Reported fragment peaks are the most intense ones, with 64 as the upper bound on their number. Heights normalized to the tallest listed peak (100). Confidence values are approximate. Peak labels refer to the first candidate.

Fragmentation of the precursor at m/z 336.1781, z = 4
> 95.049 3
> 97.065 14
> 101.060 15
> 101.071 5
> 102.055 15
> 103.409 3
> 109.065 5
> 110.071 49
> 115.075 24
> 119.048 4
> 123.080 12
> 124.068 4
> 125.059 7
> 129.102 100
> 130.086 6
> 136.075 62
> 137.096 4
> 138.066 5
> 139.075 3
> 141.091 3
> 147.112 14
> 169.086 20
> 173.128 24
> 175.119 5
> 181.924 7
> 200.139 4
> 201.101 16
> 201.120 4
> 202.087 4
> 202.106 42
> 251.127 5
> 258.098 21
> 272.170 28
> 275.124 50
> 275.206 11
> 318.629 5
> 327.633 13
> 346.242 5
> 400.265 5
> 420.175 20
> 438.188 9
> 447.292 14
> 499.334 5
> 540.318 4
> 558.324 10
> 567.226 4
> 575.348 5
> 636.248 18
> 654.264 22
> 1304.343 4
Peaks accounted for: 147.112 -> y1 +K, 275.206 -> y2 +K, 346.242 -> y3 +A, 447.292 -> y4 +T, 575.348 -> y5 +Q, 275.124 -> b2 +HH, 138.066 -> b2^2, 438.188 -> b3 +Y, 567.226 -> b4 +E, 654.264 -> b5 +S, 327.633 -> b5^2, 129.102 -> y1-H2O, 130.086 -> y1-NH3, 558.324 -> y5-NH3, 420.175 -> b3-H2O, 636.248 -> b5-H2O, 318.629 -> b5-H2O^2, 200.139 -> int AK, 101.071 -> imm(Q), 102.055 -> imm(E), 110.071 -> imm(H), 136.075 -> imm(Y)
Top candidate: HHYESLQTAKK
Confidence: secure
Lower-ranked matches: none close
Chemical formula: C59H92N18O18; Explained intensity: 60%; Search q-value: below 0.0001; Order taken from the database: none

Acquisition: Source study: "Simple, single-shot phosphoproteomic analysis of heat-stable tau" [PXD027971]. Species listed for the study: Macaca mulatta and Rattus norvegicus. Recorded for this sample: material: dorsolateral prefrontal cortex; time: 28.6 years of age; age group: aged; extract: heat-stable fraction, TiO2 phosphopeptide enrichment. Protein digestion was performed with trypsin. MS instrument: Q Exactive.